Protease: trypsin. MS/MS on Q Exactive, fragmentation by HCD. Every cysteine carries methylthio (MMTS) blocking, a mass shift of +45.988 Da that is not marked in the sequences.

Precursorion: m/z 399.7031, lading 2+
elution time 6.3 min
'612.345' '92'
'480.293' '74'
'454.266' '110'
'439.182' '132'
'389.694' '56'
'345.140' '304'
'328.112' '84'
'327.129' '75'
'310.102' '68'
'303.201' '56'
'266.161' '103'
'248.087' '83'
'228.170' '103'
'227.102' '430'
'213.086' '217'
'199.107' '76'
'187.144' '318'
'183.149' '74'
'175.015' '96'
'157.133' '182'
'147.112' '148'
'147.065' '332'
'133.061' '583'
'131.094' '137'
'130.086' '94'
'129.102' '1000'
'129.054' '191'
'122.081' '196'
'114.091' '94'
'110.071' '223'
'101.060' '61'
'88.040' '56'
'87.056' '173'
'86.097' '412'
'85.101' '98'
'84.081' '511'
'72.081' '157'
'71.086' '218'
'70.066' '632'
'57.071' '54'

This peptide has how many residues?
It contains 7 residues.

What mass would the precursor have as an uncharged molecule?
Computed: 797.392 Da. Method: (m/z − 1.00728) × 2.

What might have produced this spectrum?
KVPEPDN, probable, 95%

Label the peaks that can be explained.
70.066 → imm. P
133.061 → y1
84.081 → imm. K-NH3
345.140 → y3
87.056 → imm. N
72.081 → imm. V
439.182 → int(PEPD)
454.266 → b4
228.170 → b2
328.112 → y3-NH3
248.087 → y2
327.129 → y3-H2O
88.040 → imm. D

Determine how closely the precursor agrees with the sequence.
Computed m/z 399.7032, giving -0.4 ppm error.